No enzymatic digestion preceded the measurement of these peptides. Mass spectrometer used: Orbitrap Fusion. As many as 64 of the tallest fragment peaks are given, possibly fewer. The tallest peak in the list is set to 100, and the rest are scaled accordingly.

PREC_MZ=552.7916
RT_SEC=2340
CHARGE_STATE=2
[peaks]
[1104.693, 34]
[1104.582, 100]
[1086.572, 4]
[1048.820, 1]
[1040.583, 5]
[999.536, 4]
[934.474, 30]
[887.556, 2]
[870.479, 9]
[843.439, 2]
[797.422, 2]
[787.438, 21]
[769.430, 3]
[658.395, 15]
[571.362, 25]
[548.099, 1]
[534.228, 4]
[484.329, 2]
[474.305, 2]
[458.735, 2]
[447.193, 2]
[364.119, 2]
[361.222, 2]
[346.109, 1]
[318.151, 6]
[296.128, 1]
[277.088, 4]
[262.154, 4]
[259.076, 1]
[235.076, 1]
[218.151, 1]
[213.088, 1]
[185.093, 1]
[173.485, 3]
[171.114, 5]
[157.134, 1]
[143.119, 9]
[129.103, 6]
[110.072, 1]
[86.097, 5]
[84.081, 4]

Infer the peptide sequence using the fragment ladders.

With a charge of 2+, the precursor at m/z 552.7916 amounts to 1103.569 Da as a neutral molecule.

y series, read from the C-terminus, beginning at water plus a proton (19.018):
y2 262.154: +243.136 = a gap consistent with D + K, or R + S
y3 361.222: +99.068 = V
y4 474.305: +113.083 = L/I
y5 571.362: +97.057 = P
y6 658.395: +87.033 = S
y7 787.438: +129.043 = E
y8 934.474: +147.036 = M(+15.99)
From the final y ion to the whole peptide (MH+): 170.10 = a gap consistent with A + V, or G + L/I

For the b series, read from the N-terminus and start from a proton (1.007):
b2 171.114: +170.107 = a gap consistent with A + V, or G + L/I
b3 318.151: +147.037 = M(+15.99)
b4 447.193: +129.042 = E
b5 534.228: +87.035 = S
b(n) 843.439: +309.211 = a gap, left open
b(n) 999.536: +156.097 = R
Remainder from the last b ion to MH+ minus water: 87.03 = S

Partial sequence: [gap 170.107]M(+15.99)ESPLVRS. L is written for L/I.

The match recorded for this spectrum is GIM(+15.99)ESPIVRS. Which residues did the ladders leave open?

170.107: GI, 170.106 by calculation
Peptide mass: 1103.564 Da (calculated).

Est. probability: 99%
Ions assigned: immonium L/I (86.097), a2 (143.119), b2 (171.114), internal SP (185.093), internal M(+15.99)E-18 (259.076), y2 (262.154), internal M(+15.99)E (277.088), b3 (318.151), internal M(+15.99)ES-18 (346.109), y3 (361.222), internal M(+15.99)ES (364.119), b4 (447.193), y8-18(2+) (458.735), y4 (474.305), b5 (534.228), y5 (571.362), y6 (658.395), y7-18 (769.430), y7 (787.438), b8 (843.439), y8-64 (870.479), y8 (934.474), b9 (999.536), precursor (1104.582)